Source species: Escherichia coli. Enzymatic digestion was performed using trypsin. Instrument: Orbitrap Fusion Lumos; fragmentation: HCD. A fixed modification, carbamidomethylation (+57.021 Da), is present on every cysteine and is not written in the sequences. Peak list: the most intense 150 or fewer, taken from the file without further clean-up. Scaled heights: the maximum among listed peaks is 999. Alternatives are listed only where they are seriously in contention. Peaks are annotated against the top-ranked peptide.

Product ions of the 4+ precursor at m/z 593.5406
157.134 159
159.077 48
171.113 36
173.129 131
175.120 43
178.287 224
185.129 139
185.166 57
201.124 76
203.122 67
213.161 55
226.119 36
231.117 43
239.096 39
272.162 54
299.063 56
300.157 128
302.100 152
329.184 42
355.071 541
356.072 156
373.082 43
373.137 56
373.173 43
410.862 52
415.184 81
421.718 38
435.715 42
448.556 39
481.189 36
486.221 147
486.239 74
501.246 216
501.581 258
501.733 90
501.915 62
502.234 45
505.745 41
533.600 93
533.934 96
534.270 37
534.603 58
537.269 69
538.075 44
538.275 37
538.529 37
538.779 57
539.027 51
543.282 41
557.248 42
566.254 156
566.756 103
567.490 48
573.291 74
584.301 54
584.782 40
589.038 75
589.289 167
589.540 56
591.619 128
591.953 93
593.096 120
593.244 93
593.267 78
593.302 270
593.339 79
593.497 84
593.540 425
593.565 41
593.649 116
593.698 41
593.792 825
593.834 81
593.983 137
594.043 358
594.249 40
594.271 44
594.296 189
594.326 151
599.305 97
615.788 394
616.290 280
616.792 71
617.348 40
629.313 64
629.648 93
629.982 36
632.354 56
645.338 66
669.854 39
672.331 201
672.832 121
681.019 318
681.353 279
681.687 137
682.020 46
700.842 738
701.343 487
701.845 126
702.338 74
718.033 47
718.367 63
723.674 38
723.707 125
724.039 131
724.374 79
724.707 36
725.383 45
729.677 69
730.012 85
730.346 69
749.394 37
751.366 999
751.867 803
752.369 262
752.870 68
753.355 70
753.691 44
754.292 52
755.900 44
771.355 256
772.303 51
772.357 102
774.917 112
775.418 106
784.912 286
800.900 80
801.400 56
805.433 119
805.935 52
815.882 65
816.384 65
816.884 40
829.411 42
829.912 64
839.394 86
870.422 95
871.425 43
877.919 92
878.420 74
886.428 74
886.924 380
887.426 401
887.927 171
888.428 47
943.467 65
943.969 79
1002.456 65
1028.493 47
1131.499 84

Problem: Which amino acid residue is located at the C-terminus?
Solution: Arginine, symbol R.

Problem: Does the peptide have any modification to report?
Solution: Yes. On the peptide: deamidation on N7.

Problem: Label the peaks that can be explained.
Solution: 175.120 is y1; 573.291 is y4; 839.394 is y6; 1002.456 is y7; 501.733 is y7++; 1131.499 is y8; 566.254 is y8++; 615.788 is y9++; 410.862 is y9+++; 672.331 is y10++; 448.556 is y10+++; 700.842 is y11++; 751.366 is y12++; 501.246 is y12+++; 800.900 is y13++; 829.411 is y14++; 886.924 is y15++; 591.619 is y15+++; 943.467 is y16++; 629.313 is y16+++; 729.677 is y19+++; 753.355 is y20+++; 185.129 is b2; 300.157 is b3; 415.184 is b4; 486.221 is b5; 599.305 is b6; 771.355 is b8; 870.422 is b9; 1028.493 is b11; 557.248 is y8-H2O++; 877.919 is y15-H2O++; 157.134 is a2; 272.162 is a3; 589.038 is p-H2O++++; 589.289 is p-NH3++++; 593.540 is p++++; 159.077 is internal TG; 171.113 is internal GL; 173.129 is internal VT-CO; 185.166 is internal LV-CO; 201.124 is internal VT; 213.161 is internal LV; 302.100 is internal ADD; 373.137 is internal ADDA; 373.173 is internal N[Deamidated]GVT; 501.581 is y12+++ iso1; 501.915 is y12+++ iso2; 502.234 is y7++ iso1; 566.756 is y8++ iso1; 589.540 is p-NH3++++ iso1; 591.953 is y15+++ iso1; 616.290 is y9++ iso1; 616.792 is y9++ iso2; 629.648 is y16+++ iso1; 629.982 is y16+++ iso2; 672.832 is y10++ iso1; 701.343 is y11++ iso1; 701.845 is y11++ iso2; 730.012 is y19+++ iso1; 730.346 is y19+++ iso2; 751.867 is y12++ iso1; 752.369 is y12++ iso2; 752.870 is y12++ iso3; 753.691 is y20+++ iso1; 772.357 is b8 iso1; 801.400 is y13++ iso1; 829.912 is y14++ iso1; 871.425 is b9 iso1; 878.420 is y15-H2O++ iso1; 887.426 is y15++ iso1; 887.927 is y15++ iso2; 888.428 is y15++ iso3; 943.969 is y16++ iso1

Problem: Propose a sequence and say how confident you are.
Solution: LADDALN[Deamidated]GVTGLVEYHEHFNR (98%)